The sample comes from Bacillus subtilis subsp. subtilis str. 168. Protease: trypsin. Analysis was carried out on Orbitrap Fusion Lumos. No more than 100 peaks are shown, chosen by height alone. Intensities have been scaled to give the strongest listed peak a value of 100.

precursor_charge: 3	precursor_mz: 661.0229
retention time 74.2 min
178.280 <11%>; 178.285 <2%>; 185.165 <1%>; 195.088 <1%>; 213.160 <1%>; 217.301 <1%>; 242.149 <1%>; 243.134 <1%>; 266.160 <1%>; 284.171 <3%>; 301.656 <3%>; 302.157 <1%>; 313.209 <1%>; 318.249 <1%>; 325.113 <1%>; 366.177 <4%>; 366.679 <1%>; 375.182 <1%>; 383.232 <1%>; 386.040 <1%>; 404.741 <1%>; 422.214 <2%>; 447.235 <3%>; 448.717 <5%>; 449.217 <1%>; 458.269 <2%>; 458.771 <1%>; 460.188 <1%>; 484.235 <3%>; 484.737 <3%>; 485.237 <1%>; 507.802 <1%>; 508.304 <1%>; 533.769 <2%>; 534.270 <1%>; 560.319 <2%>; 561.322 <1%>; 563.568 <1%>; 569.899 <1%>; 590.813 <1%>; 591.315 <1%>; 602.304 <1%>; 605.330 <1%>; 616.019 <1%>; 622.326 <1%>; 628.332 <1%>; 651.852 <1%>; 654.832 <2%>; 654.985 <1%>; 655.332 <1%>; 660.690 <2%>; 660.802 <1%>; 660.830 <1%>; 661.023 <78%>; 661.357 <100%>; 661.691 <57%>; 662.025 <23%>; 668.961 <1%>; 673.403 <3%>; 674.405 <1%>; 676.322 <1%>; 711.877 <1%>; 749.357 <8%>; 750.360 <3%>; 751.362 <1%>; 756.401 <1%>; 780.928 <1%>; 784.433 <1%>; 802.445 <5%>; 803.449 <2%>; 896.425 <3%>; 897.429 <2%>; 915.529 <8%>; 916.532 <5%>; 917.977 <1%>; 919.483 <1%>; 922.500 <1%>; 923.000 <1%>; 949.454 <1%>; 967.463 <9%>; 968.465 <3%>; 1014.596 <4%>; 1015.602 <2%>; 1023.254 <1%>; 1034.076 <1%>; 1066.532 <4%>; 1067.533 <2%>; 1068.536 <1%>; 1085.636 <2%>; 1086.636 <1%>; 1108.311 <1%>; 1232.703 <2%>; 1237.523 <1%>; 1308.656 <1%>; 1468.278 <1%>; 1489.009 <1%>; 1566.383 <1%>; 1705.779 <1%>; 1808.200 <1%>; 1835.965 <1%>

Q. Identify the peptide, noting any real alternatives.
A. {"HGLNPTEFAVLELLYHK": 0.99}

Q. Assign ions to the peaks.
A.
185.165 → internal-VL-28
195.088 → b2
213.160 → internal-VL
243.134 → internal-LE
266.160 → y2-18
284.171 → y2
301.656 → b6-18^2
302.157 → b6-18^2 isotope
366.177 → b7-18^2
366.679 → b7-18^2 isotope
375.182 → b7^2
422.214 → b4
447.235 → y3
448.717 → b8^2
449.217 → b8^2 isotope
458.269 → y7^2
458.771 → y7^2 isotope
484.235 → b9^2
484.737 → b9^2 isotope
485.237 → b9^2 2nd isotope
507.802 → y8^2
508.304 → y8^2 isotope
533.769 → b10^2
534.270 → b10^2 isotope
560.319 → y4
561.322 → y4 isotope
602.304 → b6-18
654.832 → b12^2
655.332 → b12^2 isotope
661.023 → prec^3
661.357 → prec^3 isotope
661.691 → prec^3 2nd isotope
662.025 → prec^3 3rd isotope
673.403 → y5
674.405 → y5 isotope
749.357 → b7
750.360 → b7 isotope
751.362 → b7 2nd isotope
784.433 → y6-18
802.445 → y6
803.449 → y6 isotope
896.425 → b8
897.429 → b8 isotope
915.529 → y7
916.532 → y7 isotope
917.977 → b16^2
922.500 → y16^2
923.000 → y16^2 isotope
949.454 → b9-18
967.463 → b9
968.465 → b9 isotope
1014.596 → y8
1015.602 → y8 isotope
1066.532 → b10
1067.533 → b10 isotope
1068.536 → b10 2nd isotope
1085.636 → y9
1086.636 → y9 isotope
1232.703 → y10
1308.656 → b12

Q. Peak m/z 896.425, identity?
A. Identity of m/z 896.425: b8 - the first 8 residues (HGLNPTEF), charge 1+.

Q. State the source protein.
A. HTH-type transcriptional regulator MhqR (mhqR, O31672), residues 30 to 46.

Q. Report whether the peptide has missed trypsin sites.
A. Zero missed sites.

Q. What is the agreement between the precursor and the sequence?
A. Error 0.0 ppm vs. calculated m/z 661.0229.